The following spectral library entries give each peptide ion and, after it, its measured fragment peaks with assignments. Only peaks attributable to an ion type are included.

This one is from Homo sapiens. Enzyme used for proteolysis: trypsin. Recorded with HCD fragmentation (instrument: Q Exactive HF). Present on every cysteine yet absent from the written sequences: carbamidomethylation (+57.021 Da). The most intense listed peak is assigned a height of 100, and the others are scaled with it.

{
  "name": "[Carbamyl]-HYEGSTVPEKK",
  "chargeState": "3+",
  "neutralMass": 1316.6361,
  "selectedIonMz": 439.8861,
  "mass_to_charge": [718.279, 700.266, 690.278, 617.229, 600.366, 599.220, 530.197, 501.301, 483.293, 473.177, 414.231, 404.248, 386.238, 355.196, 350.136, 344.134, 337.186, 293.112, 275.207, 265.117, 258.179, 258.143, 257.198, 251.154, 242.148, 240.133, 227.102, 199.107, 181.072, 153.076, 147.112, 136.075, 130.086, 129.102],
  "ab": [2, 17, 2, 6, 5, 14, 18, 100, 4, 12, 2, 9, 10, 20, 3, 13, 3, 4, 45, 4, 3, 5, 9, 25, 7, 19, 24, 12, 18, 11, 13, 9, 5, 40],
  "ion": ["b6", "b6-H2O", "a6", "b5", "y5", "b5-H2O", "b4", "y4", "y4-H2O", "b3", "y8-H2O++", "y3", "y3-H2O", "int PEK", "int YEG", "b2", "int PEK-H2O", "int YE", "y2", "int YE-CO", "y2-NH3", "int EK", "y2-H2O", "y4++", "y4-H2O++", "int EK-H2O", "int PE", "int PE-CO", "b1", "a1", "y1", "imm Y", "y1-NH3", "y1-H2O"]
}
Assignment confidence: 0.90

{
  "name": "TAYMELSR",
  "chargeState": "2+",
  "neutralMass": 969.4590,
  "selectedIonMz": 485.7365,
  "mass_to_charge": [869.418, 798.378, 780.369, 635.315, 618.292, 504.275, 375.233, 374.171, 358.206, 336.153, 295.110, 267.115, 262.151, 261.089, 245.124, 243.132, 235.106, 233.094, 207.112, 201.122, 175.118, 173.092, 158.092, 145.096, 136.075],
  "ab": [13, 100, 3, 70, 2, 49, 21, 3, 4, 7, 6, 22, 6, 8, 6, 3, 4, 2, 9, 2, 20, 29, 5, 67, 69],
  "ion": ["y7", "y6", "y6-H2O", "y5", "y5-NH3", "y4", "y3", "int MEL", "y3-NH3", "b3", "int YM", "int YM-CO", "y2", "int ME", "y2-NH3", "int EL", "int AY", "int ME-CO", "int AY-CO", "int LS", "y1", "b2", "y1-NH3", "a2", "imm Y"]
}
Assignment confidence: 0.99

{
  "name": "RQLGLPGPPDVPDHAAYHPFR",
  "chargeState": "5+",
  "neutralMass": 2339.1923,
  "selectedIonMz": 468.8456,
  "mass_to_charge": [1521.722, 1210.568, 1113.513, 998.488, 861.431, 838.898, 838.395, 810.383, 809.886, 790.395, 761.357, 752.358, 722.432, 719.359, 712.837, 655.323, 621.282, 605.788, 596.783, 568.353, 563.277, 557.267, 556.296, 540.357, 540.260, 524.232, 507.908, 499.749, 492.214, 464.212, 455.270, 443.204, 438.242, 437.215, 431.219, 427.274, 421.181, 419.238, 409.205, 404.195, 402.209, 398.246, 370.254, 367.160, 365.216, 350.144, 333.500, 322.186, 312.154, 310.138, 285.165, 278.651, 268.139, 253.091, 252.132, 228.137, 213.086, 210.122, 209.102, 185.091, 175.118, 157.108, 155.081, 136.075, 127.086, 120.080],
  "ab": [3, 18, 4, 10, 24, 3, 3, 5, 4, 33, 31, 3, 20, 17, 7, 18, 9, 43, 6, 83, 3, 8, 17, 74, 23, 3, 11, 24, 6, 15, 100, 3, 6, 6, 5, 11, 4, 54, 6, 13, 4, 8, 3, 7, 3, 6, 3, 7, 14, 18, 12, 5, 5, 3, 4, 5, 36, 15, 5, 7, 15, 6, 33, 6, 27, 3],
  "ion": ["y13", "y10", "y9", "y8", "y7", "y15++ isotope", "y15++", "y14++ isotope", "y14++", "y6", "y13++", "y13-H2O++", "b7", "y5", "y12++", "y11++", "int PPDVPD", "y10++", "y10-H2O++", "b5", "int PGPPDV", "y9++", "y4", "a5", "y14+++", "int PDVPD", "y13+++", "y8++", "int PDHAA", "int PGPPD", "b4", "int HAAY", "b4-NH3", "y11+++", "y7++", "a4", "int PDHA", "y3", "int PPDV", "y10+++", "y3-NH3", "b3", "a3", "int GPPD", "int LPGP", "int PDH", "y8+++", "y2", "int PDV", "int PPD", "b2", "y4++", "b2-NH3", "int DH", "int PGP", "b4++", "int PD", "y3++", "int HA", "int PD-CO", "y1", "y1-H2O", "int PG", "imm Y", "int PG-CO", "imm F"]
}
Assignment confidence: 0.99

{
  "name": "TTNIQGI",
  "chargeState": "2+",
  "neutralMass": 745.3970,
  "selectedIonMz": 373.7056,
  "mass_to_charge": [598.280, 597.293, 430.227, 412.215, 402.232, 356.190, 329.181, 317.180, 317.144, 311.170, 300.152, 299.170, 299.133, 289.148, 203.102, 189.122, 185.091, 175.105, 171.112, 132.101],
  "ab": [15, 4, 44, 14, 41, 6, 7, 6, 91, 4, 5, 25, 52, 9, 43, 100, 40, 28, 21, 100],
  "ion": ["b6-NH3", "b6-H2O", "b4", "b4-H2O", "a4", "int NIQ", "int TNI", "y3", "b3", "int TNI-H2O", "y3-NH3", "y3-H2O", "b3-H2O", "a3", "b2", "y2", "b2-H2O", "a2", "y2-H2O", "y1"]
}
Assignment confidence: 0.95